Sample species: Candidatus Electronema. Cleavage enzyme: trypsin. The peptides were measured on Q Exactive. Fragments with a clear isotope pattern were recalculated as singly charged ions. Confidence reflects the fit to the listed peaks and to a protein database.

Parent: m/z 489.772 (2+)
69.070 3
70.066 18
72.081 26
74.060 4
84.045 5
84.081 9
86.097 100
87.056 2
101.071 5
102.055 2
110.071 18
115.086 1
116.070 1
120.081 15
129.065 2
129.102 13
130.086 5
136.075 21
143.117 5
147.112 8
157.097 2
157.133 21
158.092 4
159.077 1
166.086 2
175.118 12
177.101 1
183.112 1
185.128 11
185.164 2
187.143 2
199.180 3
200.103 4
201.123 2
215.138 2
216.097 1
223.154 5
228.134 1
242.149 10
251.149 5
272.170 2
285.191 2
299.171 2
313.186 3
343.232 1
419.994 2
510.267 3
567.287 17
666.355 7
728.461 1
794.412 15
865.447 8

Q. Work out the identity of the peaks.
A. Imm-V = 72.081, Imm-T = 74.060, Imm-L/I = 86.097, int. AG-CO = 101.071, Imm-F = 120.081, int. AG = 129.065, int. VG-CO = 129.102, int. VG = 157.097, a2 = 157.133, y1-NH3 = 158.092, y1 = 175.118, b2 = 185.128, int. AGA = 200.103, int. GAV = 228.134, b3 = 242.149, a4 = 285.191, int. AGAV = 299.171, b4 = 313.186, y4 = 510.267, y5 = 567.287, y6 = 666.355, y8 = 794.412, y9 = 865.447

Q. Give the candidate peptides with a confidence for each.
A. IAGAVGFSTR - 99%

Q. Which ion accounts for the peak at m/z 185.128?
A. At m/z 185.128 the ion is b2, which denotes the first 2 residues (IA), charge 1+.

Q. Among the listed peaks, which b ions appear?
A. b2, b3 and b4.

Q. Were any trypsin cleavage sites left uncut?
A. Zero missed sites.

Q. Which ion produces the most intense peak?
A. The ion observed at m/z 86.097 is Imm-L/I. It represents the immonium ion of leucine or isoleucine.